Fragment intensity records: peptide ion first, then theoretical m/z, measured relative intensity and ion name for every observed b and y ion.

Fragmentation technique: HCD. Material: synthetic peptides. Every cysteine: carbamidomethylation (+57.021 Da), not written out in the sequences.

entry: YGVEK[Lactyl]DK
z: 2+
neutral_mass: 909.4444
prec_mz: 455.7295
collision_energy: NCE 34
MZ: [147.113, 221.092, 262.140, 320.160, 345.687, 449.203, 462.256, 591.298, 649.319, 690.367, 747.388]
int: [9, 27, 21, 2, 1, 1, 41, 44, 1, 27, 100]
label: ["y1", "b2", "y2", "b3", "y5^2", "b4", "y3", "y4", "b5", "y5", "y6"]

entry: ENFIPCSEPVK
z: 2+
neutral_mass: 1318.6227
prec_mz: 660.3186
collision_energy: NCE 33
MZ: [147.113, 244.093, 246.181, 343.234, 391.161, 408.700, 472.277, 504.245, 559.309, 719.339, 816.392, 929.476, 1076.544]
int: [6, 36, 1, 17, 24, 8, 1, 1, 5, 5, 100, 9, 7]
label: ["y1", "b2", "y2", "y3", "b3", "y7^2", "y4", "b4", "y5", "y6", "y7", "y8", "y9"]

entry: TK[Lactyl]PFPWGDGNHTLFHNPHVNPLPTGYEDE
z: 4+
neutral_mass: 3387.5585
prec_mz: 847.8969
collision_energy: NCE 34
MZ: [148.060, 263.087, 302.171, 392.130, 399.224, 546.292, 641.304, 705.826, 810.315, 904.431, 961.453, 1009.979, 1020.452, 1128.043, 1233.563, 1233.591]
int: [34, 54, 100, 5, 6, 4, 4, 3, 34, 6, 15, 4, 6, 3, 4, 4]
label: ["y1", "y2", "b2", "y3", "b3", "b4", "b16^3", "b12^2", "y7", "b15^2", "b16^2", "b17^2", "y9", "b19^2", "y11", "b21^2"]

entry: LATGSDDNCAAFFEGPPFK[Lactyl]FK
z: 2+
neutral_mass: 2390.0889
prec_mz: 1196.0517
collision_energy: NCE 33
MZ: [147.113, 185.128, 294.181, 494.297, 738.419, 835.471, 892.493, 1168.604, 1315.672, 1556.632]
int: [21, 17, 25, 28, 23, 76, 57, 18, 27, 100]
label: ["y1", "b2", "y2", "y3", "y5", "y6", "y7", "y9", "y10", "b15"]